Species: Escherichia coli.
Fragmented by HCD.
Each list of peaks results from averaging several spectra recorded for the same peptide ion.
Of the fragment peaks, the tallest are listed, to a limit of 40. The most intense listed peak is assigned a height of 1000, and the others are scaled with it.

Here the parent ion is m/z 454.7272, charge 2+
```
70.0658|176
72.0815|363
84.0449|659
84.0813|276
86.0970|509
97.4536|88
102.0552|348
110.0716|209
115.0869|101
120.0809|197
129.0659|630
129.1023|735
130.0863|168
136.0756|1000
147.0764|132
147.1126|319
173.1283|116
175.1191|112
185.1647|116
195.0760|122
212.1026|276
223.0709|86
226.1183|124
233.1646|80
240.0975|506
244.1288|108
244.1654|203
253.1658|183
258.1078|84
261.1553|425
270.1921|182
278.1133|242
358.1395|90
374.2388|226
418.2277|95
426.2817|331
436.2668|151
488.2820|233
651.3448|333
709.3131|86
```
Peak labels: y1 (147.1126), y2 (261.1553), y3 (374.2388), y4 (488.2820), y5 (651.3448), b2 (258.1078), y1-H2O (129.1023), y1-NH3 (130.0863), y2-NH3 (244.1288), b2-H2O (240.0975), a1 (102.0552), int YN (278.1133), Imm-E-H2O (84.0449), Imm-K-NH3 (84.0813), Imm-L/I (86.0970), Imm-Y (136.0756)
Best hit: EQYNLNK
Confidence: 99%
Close rivals: none in contention
Formula: C39H61N11O14; Intensity explained: 59%; Source protein: tRNA-cytidine(32) 2-sulfurtransferase (ttcA, P76055); Species: Escherichia coli; Order not fixed by the main ion series: E1-Q2